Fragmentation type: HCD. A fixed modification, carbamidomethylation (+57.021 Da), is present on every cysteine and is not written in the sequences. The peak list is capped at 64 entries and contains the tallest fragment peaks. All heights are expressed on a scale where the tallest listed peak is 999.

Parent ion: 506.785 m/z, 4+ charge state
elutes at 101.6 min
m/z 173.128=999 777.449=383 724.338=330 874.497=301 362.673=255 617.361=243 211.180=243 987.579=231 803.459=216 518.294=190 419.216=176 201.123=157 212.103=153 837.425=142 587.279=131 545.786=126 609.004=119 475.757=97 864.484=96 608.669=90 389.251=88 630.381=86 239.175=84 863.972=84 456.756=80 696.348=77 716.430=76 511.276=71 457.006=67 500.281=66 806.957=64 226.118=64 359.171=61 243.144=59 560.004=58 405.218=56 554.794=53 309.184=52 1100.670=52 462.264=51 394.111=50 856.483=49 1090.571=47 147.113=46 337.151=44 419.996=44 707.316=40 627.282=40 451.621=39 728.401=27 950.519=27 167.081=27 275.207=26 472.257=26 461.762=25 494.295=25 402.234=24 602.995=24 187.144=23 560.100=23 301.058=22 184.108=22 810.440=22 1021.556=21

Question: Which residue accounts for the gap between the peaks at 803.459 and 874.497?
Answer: The residue matching the gap of 71.038 is alanine (A), residue mass 71.037.

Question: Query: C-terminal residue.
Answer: Residue: lysine (K).

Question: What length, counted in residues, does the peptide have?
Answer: It contains 18 residues.

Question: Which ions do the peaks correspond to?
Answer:
147.113,y1
173.128,a2
184.108,int(PN-CO)
201.123,b2
212.103,int(PN)
243.144,int(NK)
275.207,y2
309.184,y5²⁺
359.171,int(PNF)
389.251,y3
402.234,y7²⁺
456.756,y16⁴⁺
457.006,y16⁴⁺ M+1
472.257,int(LPNF)
494.295,y9²⁺
500.281,y4-H2O
518.294,y4
587.279,int(PNFLD)
608.669,y16³⁺
609.004,y16³⁺ M+1
617.361,y5
716.430,y6
724.338,int(PNFLDH)
803.459,y7
806.957,y14²⁺
856.483,y8-H2O
863.972,y15²⁺
874.497,y8
987.579,y9
1100.670,y10

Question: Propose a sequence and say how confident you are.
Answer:
1. SLPNFLDHIIASVVENKK (confidence 0.99)